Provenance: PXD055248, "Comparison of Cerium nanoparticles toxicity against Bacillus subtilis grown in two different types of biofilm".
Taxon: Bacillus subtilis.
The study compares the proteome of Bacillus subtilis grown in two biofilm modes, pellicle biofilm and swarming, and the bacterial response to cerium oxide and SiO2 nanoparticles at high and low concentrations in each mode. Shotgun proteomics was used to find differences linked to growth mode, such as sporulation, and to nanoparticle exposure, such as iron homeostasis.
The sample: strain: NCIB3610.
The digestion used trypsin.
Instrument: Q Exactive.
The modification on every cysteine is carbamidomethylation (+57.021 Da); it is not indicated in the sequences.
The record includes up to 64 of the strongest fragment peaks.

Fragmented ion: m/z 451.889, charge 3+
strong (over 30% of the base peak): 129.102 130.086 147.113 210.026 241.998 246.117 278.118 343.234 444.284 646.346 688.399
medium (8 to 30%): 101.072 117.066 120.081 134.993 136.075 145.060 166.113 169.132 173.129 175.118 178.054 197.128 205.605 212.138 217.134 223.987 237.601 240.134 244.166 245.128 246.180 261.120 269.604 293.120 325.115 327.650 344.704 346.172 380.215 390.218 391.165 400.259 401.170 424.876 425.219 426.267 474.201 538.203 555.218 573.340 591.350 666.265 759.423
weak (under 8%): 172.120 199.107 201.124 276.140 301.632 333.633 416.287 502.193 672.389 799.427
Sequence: M(+15.99)KDM(+15.99)QPFTPVK
Probability correct: 99%
Formula: C59H96N14O18S2
Order not fixed by the main ion series: M1-K2
Peak labels: Imm-Q = 101.072 | Imm-F = 120.081 | y1-18 = 129.102 | y1-17 = 130.086 | y1 = 147.113 | y3^2 = 172.120 | b2-64 = 212.138 | y2 = 246.180 | b4^2 = 269.604 | b2 = 276.140 | b5-17^2 = 325.115 | b5^2 = 333.633 | y3 = 343.234 | y6^2 = 344.704 | b3 = 391.165 | y4-18 = 426.267 | y4 = 444.284 | b4-64 = 474.201 | b4 = 538.203 | y5-18 = 573.340 | y5 = 591.350 | b5 = 666.265 | y6 = 688.399 | y7-17 = 799.427